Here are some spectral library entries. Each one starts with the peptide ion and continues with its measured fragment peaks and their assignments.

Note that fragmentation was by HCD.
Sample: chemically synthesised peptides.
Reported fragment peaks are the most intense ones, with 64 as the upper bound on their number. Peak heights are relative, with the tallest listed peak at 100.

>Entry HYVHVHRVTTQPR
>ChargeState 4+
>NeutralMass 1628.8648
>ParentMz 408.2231
mz	Abundance	Ion
110.0714	35.6	immonium H
136.0760	3.7	immonium Y
175.1184	4.6	y1+
185.1639	4.2
235.1421	5.2
246.9389	3.2
255.1339	23.1
263.1354	2.9
269.1310	26.2	b4++
272.1721	15.6	y2+
273.1333	5.0	a2+
301.1280	12.7	b2+
304.6692	3.2
315.3080	3.0
318.6654	3.7	b5++
329.8764	3.7
330.8491	3.2
332.1899	13.4	y8+++
332.9063	3.1
348.8634	4.4
365.2112	26.2	y9+++
377.2101	3.5	b9+++
382.1873	10.1	b3-H2O+
384.1925	3.8
397.2174	8.0
397.4635	5.2
397.7245	4.0
400.1956	19.3	b3+
401.8815	4.0
402.1959	3.5
403.7185	5.7	parent-H2O++++
403.9702	14.0	parent-NH3++++
404.2195	10.1	parent-NH3++++ M+1
410.8976	26.3	y10+++
425.5501	2.9
428.1902	12.8
429.2469	7.5	y7++
443.9210	8.5	y11+++
444.2481	10.9
444.9025	3.2
447.5709	3.8
453.9123	3.6
474.2258	4.5
489.2665	7.1	y8-NH3++
497.7802	100.0	y8++
501.2794	3.1	y4+
506.2243	17.3
509.2624	6.1	a4+
537.2581	22.8	b4+
547.3147	59.7	y9++
556.2659	4.8
602.3271	5.0	y5+
606.8187	6.1	b10-H2O++
613.1641	3.3
615.8402	13.3	b10++
647.5369	2.9
651.0270	3.0
653.3382	3.6
681.1762	3.0
701.3958	3.3	y6+
1068.3182	3.6
1451.4707	3.0
1523.0413	2.9
1610.8102	2.9
Match probability: 99%

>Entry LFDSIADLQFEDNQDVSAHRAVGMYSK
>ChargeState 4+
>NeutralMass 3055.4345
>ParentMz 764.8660
mz	Abundance	Ion
110.0715	12.7	immonium H
120.0810	100.0	immonium F
129.1024	28.4	y1-H2O+
136.0760	21.3	immonium Y
147.1131	13.7	y1+
173.1290	12.6	int. SI-CO
175.1196	13.3
199.1804	9.9
201.1237	19.2	int. SI
211.1433	10.3
232.1411	12.1
233.1650	78.7	a2+
242.1501	19.8	int. LQ
261.1592	24.6	b2+
298.1389	24.8	int. DSI-H2O
300.1584	15.6	int. IAD
316.1525	11.3	int. DSI
376.1855	19.0	b3+
387.1872	16.0	int. DSIA
445.2088	18.7	b4-H2O+
463.2182	13.1	b4+
502.2091	12.0
548.3116	11.7	a5+
558.2938	10.5	b5-H2O+
576.3007	10.5	b5+
585.2693	19.9	y5+
603.8067	14.9	y11++
653.3428	17.8	y12++
677.3776	14.6
710.8517	22.4	y13++
722.3314	14.8
744.3521	11.9	b7-H2O+
747.3466	11.5
755.8741	15.0
756.3890	17.8
759.3943	10.9
762.3665	25.6	b7+
774.8865	11.2	y14++
818.4446	13.2
818.9322	27.5
823.3917	12.5	y15-NH3++
831.9086	28.6	y15++
869.4586	26.3
875.4650	10.3	b8+
876.4479	11.1
880.9084	10.4	y16-NH3++
889.4167	43.7	y16++
925.9874	12.8
926.5004	15.7
944.9381	10.9	y17-H2O++
945.4398	19.5	y17-NH3++
953.9409	36.5	y17++
954.4388	47.0	y17++ M+1
955.4249	11.5
961.5233	12.4
1010.4518	10.4
1018.9683	12.8	y18-NH3++
1027.4736	74.5	y18++
1082.9913	20.6	y19-NH3++
1091.5067	17.0	y19++
1148.0546	10.0	y20++
1148.5345	10.6
1206.0671	14.9
1241.0847	11.5	y22++
Match probability: 99%